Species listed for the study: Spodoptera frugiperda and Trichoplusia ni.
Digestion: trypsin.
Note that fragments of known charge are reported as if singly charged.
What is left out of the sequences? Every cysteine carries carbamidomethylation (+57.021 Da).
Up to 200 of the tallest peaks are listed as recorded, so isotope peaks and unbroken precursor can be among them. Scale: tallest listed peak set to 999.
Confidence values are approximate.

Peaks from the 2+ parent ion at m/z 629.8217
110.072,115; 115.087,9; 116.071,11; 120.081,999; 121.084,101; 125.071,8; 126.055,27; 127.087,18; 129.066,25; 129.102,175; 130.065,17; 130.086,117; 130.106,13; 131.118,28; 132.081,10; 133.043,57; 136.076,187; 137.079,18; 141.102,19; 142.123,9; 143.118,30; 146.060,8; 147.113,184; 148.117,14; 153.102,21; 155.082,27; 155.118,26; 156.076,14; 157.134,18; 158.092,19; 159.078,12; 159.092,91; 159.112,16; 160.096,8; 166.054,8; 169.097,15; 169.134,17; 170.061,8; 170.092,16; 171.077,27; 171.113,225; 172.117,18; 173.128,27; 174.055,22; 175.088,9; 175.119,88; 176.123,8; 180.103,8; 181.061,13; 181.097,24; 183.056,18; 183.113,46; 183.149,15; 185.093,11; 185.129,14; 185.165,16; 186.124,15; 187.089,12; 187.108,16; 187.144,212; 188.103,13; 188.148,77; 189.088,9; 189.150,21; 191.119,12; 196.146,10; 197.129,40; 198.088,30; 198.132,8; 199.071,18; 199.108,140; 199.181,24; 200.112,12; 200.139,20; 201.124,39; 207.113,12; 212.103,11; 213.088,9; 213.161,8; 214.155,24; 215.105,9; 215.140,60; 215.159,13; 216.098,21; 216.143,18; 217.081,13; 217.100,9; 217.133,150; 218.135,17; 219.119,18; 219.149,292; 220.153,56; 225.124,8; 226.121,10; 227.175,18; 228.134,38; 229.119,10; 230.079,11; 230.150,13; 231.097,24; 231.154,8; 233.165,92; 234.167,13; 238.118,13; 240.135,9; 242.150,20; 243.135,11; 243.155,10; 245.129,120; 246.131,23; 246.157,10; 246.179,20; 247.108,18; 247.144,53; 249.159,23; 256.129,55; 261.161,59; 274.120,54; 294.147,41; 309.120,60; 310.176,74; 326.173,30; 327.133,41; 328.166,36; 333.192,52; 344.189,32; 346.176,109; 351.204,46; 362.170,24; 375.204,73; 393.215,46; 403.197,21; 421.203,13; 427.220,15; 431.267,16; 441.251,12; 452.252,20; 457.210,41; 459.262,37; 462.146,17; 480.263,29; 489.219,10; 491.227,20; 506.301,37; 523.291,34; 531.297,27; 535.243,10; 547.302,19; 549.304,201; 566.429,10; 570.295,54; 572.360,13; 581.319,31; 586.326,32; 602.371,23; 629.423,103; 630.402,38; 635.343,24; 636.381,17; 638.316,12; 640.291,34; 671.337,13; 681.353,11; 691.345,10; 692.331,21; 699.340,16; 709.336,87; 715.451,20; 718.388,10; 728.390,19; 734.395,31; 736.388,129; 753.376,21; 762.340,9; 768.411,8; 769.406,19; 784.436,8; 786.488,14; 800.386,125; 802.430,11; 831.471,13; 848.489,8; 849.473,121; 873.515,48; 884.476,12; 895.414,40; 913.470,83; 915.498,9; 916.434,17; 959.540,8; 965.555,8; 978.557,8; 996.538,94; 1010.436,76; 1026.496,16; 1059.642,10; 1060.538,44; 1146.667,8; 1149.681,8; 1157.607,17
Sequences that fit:
#1 TPFLTELM[+15.9949]YK, probability 99%
Molecular formula: C59H91N11O17S; Calculated mass: 1257.6315 Da; Explained intensity: 41%; Backbone bonds with an ion: 8 of 9; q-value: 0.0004; Precursor neutral mass: 1257.629 Da; Residues the ladder does not order: T1-P2
Interpreted peaks: Imm-F 120.081; Imm-F isotope 121.084; y1-H2O+ 129.102; y1-NH3+ 130.086; y1-H2O+ isotope 130.106; Imm-Y 136.076; Imm-Y isotope 137.079; y1+ 147.113; y1+ isotope 148.117; a2+ 171.113; a2+ isotope 172.117; b2-H2O+ 181.097; b2+ 199.108; b2+ isotope 200.112; y2+ 310.176; b3-H2O+ 328.166; b3+ 346.176; y3-CH4SO+ 393.215; a4+ 431.267; b4-H2O+ 441.251; y3+ 457.210; b4+ 459.262; y4-CH4SO+ 506.301; y4+ 570.295; y5-CH4SO+ 635.343; b6-H2O+ 671.337; y5+ 699.340; y6-CH4SO+ 736.388; y6+ 800.386; b7+ 802.430; y7-CH4SO+ 849.473; y7+ 913.470; y8-CH4SO+ 996.538; y8+ 1060.538